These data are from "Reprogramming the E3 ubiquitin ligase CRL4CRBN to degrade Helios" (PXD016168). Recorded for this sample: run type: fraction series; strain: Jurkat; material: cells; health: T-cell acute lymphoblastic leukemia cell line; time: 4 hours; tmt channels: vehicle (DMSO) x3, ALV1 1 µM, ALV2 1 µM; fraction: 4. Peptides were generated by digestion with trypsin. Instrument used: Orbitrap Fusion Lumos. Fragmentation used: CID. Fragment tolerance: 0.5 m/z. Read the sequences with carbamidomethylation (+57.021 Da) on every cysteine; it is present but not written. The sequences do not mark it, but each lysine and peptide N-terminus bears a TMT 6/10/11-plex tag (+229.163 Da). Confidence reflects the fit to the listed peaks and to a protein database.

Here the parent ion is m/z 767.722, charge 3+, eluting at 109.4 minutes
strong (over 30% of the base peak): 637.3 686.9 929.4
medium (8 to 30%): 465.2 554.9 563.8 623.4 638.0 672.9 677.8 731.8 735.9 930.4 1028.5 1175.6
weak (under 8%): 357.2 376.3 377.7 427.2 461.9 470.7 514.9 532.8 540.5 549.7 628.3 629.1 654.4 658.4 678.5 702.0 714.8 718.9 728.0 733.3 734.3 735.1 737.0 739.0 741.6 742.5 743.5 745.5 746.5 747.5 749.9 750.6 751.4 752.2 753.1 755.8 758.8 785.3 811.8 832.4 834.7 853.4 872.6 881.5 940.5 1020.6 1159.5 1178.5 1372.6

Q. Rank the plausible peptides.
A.
1. NSHEGVSWFVPVENVESR [99%]

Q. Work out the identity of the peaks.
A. [(465.2, "y8²⁺"), (514.9, "y9²⁺"), (554.9, "b8-H2O²⁺"), (563.8, "b8²⁺"), (637.3, "b9²⁺"), (677.8, "b10-H2O²⁺"), (686.9, "b10²⁺"), (733.3, "y6"), (832.4, "y7"), (853.4, "b6"), (929.4, "y8"), (930.4, "y8 13C"), (940.5, "b7"), (1020.6, "b16²⁺"), (1028.5, "y9"), (1175.6, "y10"), (1372.6, "b10")]